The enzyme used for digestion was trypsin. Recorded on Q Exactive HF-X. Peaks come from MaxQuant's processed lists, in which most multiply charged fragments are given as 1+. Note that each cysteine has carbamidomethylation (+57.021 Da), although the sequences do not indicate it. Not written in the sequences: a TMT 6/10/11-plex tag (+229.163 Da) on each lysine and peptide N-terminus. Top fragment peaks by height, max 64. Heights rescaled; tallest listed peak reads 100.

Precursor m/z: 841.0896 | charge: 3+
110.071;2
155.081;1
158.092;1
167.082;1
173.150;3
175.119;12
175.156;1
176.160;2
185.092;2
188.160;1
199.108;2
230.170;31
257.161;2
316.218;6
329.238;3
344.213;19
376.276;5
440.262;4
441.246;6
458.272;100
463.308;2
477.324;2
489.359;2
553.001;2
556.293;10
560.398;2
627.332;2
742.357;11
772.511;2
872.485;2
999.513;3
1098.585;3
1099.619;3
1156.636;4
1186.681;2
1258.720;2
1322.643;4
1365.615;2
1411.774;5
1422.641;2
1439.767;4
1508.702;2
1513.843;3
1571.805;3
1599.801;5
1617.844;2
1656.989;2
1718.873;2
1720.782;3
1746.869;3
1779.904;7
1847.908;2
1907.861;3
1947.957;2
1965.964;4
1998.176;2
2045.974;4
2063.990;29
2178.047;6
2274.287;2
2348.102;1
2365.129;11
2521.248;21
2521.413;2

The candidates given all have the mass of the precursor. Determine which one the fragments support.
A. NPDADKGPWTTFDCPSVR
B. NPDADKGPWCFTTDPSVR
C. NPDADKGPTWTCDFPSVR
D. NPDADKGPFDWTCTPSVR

B, sequence NPDADKGPWCFTTDPSVR.

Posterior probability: 0.99
Assignments:
175.119 → y1
458.272 → y4
1365.615 → y11
1422.641 → y12
1779.904 → y13
1965.964 → y15
2178.047 → y17
344.213 → b1
556.293 → b3
627.332 → b4
742.357 → b5
1099.619 → b6
1156.636 → b7
1439.767 → b9
1599.801 → b10
1746.869 → b11
1847.908 → b12
2063.990 → b14
158.092 → y1-NH3
257.161 → y2-NH3
440.262 → y4-H2O
441.246 → y4-NH3
1947.957 → y15-H2O
2045.974 → b14-H2O
316.218 → a1
1411.774 → a9
1571.805 → a10
1718.873 → a11
2521.248 → p
155.081 → internal GP
167.082 → internal PS-H2O
185.092 → internal PS
230.170 → cleaved tag